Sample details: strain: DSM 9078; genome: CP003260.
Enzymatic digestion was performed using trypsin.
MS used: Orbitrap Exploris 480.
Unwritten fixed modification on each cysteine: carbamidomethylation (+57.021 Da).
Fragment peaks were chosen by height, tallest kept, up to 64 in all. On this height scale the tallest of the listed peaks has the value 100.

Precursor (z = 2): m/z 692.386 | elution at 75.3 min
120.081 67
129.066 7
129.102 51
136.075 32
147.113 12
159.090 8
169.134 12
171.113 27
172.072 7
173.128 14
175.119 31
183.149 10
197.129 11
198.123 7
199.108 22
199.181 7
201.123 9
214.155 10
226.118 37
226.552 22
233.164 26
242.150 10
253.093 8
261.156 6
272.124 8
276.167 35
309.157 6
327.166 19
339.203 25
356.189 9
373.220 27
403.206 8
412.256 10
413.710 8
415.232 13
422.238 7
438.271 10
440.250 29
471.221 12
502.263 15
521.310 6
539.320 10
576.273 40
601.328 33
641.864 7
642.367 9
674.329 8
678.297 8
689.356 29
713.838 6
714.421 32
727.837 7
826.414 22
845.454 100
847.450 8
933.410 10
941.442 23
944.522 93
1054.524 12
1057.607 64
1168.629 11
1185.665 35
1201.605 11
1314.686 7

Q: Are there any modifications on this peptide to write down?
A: None.

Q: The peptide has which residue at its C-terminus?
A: Arginine, R.

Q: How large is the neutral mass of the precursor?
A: 1382.757 Da, i.e. (m/z − 1.00728) × 2.

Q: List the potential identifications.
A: TPQLVMLVEPTR
P(correct): 99%
Other possibilities: n/a

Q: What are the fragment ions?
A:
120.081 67 unknown
129.066 7 unknown
129.102 51 unknown
136.075 32 unknown
147.113 12 unknown
159.090 8 unknown
169.134 12 unknown
171.113 27 a2
172.072 7 unknown
173.128 14 unknown
175.119 31 y1
183.149 10 unknown
197.129 11 unknown
198.123 7 int PQ-CO
199.108 22 b2
199.181 7 unknown
201.123 9 unknown
214.155 10 int QL-CO
226.118 37 int PQ
226.552 22 unknown
233.164 26 unknown
242.150 10 int QL
253.093 8 unknown
261.156 6 unknown
272.124 8 unknown
276.167 35 y2
309.157 6 b3-H2O
327.166 19 b3
339.203 25 int PQL
356.189 9 y3-NH3
373.220 27 y3
403.206 8 unknown
412.256 10 a4
413.710 8 unknown
415.232 13 unknown
422.238 7 b4-H2O
438.271 10 int PQLV
440.250 29 b4
471.221 12 unknown
502.263 15 y4
521.310 6 b5-H2O
539.320 10 b5
576.273 40 unknown
601.328 33 y5
641.864 7 y11^2
642.367 9 y11^2+i
674.329 8 unknown
678.297 8 unknown
689.356 29 unknown
713.838 6 unknown
714.421 32 unknown
727.837 7 unknown
826.414 22 unknown
845.454 100 y7
847.450 8 unknown
933.410 10 unknown
941.442 23 unknown
944.522 93 y8
1054.524 12 unknown
1057.607 64 y9
1168.629 11 y10-NH3
1185.665 35 y10
1201.605 11 unknown
1314.686 7 unknown

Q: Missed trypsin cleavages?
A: None were missed.

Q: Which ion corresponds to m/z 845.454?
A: The peak at m/z 845.454 belongs to y7, i.e. the last 7 residues (MLVEPTR), charge 1+.

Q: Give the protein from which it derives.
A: Monosaccharide ABC transporter ATP-binding protein, CUT2 family (Ferpe_0156, H9U9W6), residues 409 to 420.